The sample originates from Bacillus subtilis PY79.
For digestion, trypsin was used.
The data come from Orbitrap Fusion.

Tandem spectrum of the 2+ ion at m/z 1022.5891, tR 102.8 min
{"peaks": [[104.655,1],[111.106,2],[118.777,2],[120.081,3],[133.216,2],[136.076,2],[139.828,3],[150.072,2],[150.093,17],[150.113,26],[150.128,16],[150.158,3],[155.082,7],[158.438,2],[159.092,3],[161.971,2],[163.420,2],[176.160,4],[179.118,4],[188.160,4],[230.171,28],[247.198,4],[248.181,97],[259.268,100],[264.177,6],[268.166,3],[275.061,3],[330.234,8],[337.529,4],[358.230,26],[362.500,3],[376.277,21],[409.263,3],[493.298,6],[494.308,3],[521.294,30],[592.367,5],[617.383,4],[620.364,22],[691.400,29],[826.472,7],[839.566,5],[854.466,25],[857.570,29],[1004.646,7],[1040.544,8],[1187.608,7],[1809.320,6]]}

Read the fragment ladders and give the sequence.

The precursor appears at m/z 1022.5891 with charge 2+; its neutral mass is 2043.164 Da.

For the y series, read from the C-terminus and start from water plus a proton (19.018):
y1 376.277: +357.259 = K(+229.16)
y ion 857.570: +481.293 = an open gap
y ion 1004.646: +147.076 = F
Taking the last y ion from MH+ leaves 1039.52 = an open gap

The b ions, taken from the N-terminus, build up from a proton (1.007):
b1 358.230: +357.223 = Q with the terminal +229.16
b2 521.294: +163.064 = Y
b3 620.364: +99.070 = V
b4 691.400: +71.036 = A
b5 854.466: +163.066 = Y
b6 1040.544: +186.078 = W
b7 1187.608: +147.064 = F

Sequence with mass gaps: (+229.16)-QYVAYWF[481.293]K(+229.16).

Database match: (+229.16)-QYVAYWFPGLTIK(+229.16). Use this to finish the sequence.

481.293 = PGLTI (calculated 481.290)
Whole peptide: calculated 2043.160 Da, measured 2043.164.

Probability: 0.99
Labelled peaks: 376.28 [y1] | 857.57 [y6] | 1004.65 [y7] | 358.23 [b1] | 521.29 [b2] | 620.36 [b3] | 691.40 [b4] | 854.47 [b5] | 1040.54 [b6] | 1187.61 [b7] | 839.57 [y6-H2O] | 494.31 [y7-NH3²⁺] | 330.23 [a1] | 493.30 [a2] | 592.37 [a3] | 826.47 [a5] | 268.17 [int PGL] | 120.08 [imm. F] | 136.08 [imm. Y] | 159.09 [imm. W] | 230.17 [intact tag]